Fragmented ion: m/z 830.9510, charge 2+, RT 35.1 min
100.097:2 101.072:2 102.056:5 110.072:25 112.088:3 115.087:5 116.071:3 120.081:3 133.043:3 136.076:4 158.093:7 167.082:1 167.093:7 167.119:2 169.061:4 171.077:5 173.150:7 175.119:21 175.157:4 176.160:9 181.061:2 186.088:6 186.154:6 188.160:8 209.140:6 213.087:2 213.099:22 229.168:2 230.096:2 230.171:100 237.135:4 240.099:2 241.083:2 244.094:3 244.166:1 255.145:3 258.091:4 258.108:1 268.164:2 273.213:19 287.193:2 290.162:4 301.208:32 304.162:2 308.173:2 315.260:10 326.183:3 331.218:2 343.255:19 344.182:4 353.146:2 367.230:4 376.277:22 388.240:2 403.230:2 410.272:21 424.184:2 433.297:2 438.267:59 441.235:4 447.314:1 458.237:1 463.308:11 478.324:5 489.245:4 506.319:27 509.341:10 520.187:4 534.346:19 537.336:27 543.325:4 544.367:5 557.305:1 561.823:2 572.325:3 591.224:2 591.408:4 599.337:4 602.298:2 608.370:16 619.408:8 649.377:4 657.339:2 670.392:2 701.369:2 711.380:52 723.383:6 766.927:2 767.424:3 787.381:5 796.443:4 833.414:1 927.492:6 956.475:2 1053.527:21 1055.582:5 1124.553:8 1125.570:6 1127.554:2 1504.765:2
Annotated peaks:
  110.07 H immonium
  120.08 F immonium
  133.04 C(cam) immonium
  230.17 whole tag
  268.16 internal VAP
  273.21 a1
  301.21 b1
  308.17 internal HVA
  376.28 y1
  410.27 a2
  438.27 b2
  463.31 y2
  509.34 a3
  520.19 internal PC[Carbamidomethyl]FD
  534.35 y3
  537.34 b3
  591.22 internal PC[Carbamidomethyl]FDA
  608.37 b4
  649.38 y4
  796.44 y5
  956.48 y6
  1053.53 y7
  1124.55 y8
  1127.55 b8
Match: [TMT6plex]-AHVAPC[Carbamidomethyl]FDASK[TMT6plex]
Est. probability: 99%
Mods: a TMT 6/10/11-plex tag on the N-terminus, carbamidomethylation on C6 and a TMT 6/10/11-plex tag on K11
Intensity explained: 52%
Bonds covered: 10 of 10
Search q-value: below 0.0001
Protein's organism: Mus musculus

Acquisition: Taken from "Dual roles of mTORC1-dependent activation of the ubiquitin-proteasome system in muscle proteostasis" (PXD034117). Species sampled: Mus musculus. The digestion used trypsin. Measured on Q Exactive HF.